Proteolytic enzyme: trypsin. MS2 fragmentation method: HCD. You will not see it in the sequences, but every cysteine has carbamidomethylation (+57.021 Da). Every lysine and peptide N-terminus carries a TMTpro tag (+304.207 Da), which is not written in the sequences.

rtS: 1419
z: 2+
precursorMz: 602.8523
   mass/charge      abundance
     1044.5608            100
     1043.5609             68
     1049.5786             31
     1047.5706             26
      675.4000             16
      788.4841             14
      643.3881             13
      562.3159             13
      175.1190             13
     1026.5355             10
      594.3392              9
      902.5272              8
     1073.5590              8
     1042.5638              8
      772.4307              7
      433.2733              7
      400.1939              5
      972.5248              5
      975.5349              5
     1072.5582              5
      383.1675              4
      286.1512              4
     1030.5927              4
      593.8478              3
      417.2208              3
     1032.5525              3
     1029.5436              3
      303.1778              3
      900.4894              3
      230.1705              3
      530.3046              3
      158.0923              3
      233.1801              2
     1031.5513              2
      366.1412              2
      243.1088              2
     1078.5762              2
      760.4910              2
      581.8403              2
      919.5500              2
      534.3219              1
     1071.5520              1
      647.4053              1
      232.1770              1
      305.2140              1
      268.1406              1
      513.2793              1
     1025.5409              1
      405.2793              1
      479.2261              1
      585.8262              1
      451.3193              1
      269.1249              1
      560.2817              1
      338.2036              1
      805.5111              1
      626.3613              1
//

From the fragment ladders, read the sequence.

Neutral precursor mass: 1203.690 Da, from m/z 602.8523 at charge 2+.

Reading the y ions from the C-terminus, with water plus a proton (19.018) as the start:
y1 175.1190: +156.1012 = R
y2 303.1778: +128.0588 = Q
y3 417.2208: +114.0430 = N
y4 530.3046: +113.0838 = L/I
y5 643.3881: +113.0835 = L/I
y6 772.4307: +129.0426 = E
What remains between the final y ion and the whole peptide (MH+)? 432.27 = Q with the terminal +304.21

Take a proton (1.007) as the start and read the b series from the N-terminus:
b1 433.2733: +432.2660 = Q with the terminal +304.21
b2 562.3159: +129.0426 = E
b3 675.4000: +113.0841 = L/I
b4 788.4841: +113.0841 = L/I
b5 902.5272: +114.0431 = N
b6 1030.5927: +128.0655 = Q
Going from the last b ion to the whole peptide (MH+ minus water): 156.09 = R

Spectrum assigned to QELLNQR (calc. 1203.690 Da). The mass differences alone cannot distinguish L from I.

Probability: 0.99
Interpreted peaks:
175.1190 y(1) +R
303.1778 y(2) +Q
417.2208 y(3) +N
530.3046 y(4) +L
643.3881 y(5) +L
772.4307 y(6) +E
433.2733 b(1) +Q
562.3159 b(2) +E
675.4000 b(3) +L
788.4841 b(4) +L
902.5272 b(5) +N
1030.5927 b(6) +Q
158.0923 y(1)-NH3
286.1512 y(2)-NH3
400.1939 y(3)-NH3
513.2793 y(4)-NH3
626.3613 y(5)-NH3
405.2793 a(1)
534.3219 a(2)
647.4053 a(3)
760.4910 a(4)
593.8478 prec-H2O++
594.3392 prec-NH3++
305.2140 whole tag